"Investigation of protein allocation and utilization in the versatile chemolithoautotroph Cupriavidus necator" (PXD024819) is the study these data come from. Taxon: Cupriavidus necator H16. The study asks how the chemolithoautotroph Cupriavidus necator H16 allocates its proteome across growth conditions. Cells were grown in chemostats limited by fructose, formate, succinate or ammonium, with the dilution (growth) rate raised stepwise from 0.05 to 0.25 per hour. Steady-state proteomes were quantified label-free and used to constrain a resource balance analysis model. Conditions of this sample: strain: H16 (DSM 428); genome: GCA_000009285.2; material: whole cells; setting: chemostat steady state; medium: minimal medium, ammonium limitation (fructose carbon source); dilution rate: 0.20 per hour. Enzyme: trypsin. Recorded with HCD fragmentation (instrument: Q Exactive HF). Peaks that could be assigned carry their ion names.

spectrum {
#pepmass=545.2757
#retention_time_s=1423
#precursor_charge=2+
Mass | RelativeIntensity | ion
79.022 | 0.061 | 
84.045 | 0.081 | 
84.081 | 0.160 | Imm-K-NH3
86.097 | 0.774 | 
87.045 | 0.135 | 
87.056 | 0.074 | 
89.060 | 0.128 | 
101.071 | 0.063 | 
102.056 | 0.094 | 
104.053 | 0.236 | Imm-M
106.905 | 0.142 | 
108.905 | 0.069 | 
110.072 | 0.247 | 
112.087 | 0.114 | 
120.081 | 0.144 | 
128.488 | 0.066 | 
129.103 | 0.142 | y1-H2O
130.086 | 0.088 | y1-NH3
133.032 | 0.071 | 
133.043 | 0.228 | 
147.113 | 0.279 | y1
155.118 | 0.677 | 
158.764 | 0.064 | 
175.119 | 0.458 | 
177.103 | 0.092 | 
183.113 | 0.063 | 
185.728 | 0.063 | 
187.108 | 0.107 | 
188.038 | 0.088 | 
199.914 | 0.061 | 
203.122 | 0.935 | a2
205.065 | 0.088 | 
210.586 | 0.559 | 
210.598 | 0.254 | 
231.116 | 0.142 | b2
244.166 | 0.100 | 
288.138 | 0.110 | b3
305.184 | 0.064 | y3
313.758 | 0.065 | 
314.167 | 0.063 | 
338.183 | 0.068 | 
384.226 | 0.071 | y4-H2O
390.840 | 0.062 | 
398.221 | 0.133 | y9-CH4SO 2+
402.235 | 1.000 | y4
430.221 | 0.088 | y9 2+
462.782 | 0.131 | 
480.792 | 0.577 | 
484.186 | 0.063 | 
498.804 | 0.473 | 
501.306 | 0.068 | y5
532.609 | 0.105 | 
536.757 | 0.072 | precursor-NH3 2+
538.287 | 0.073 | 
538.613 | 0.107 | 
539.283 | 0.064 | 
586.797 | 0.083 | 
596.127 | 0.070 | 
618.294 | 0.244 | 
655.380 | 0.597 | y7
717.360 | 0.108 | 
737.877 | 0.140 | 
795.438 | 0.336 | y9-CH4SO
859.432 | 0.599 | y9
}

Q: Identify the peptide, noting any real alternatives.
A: VMGM[Oxidation]GPVPASK (confidence 0.99)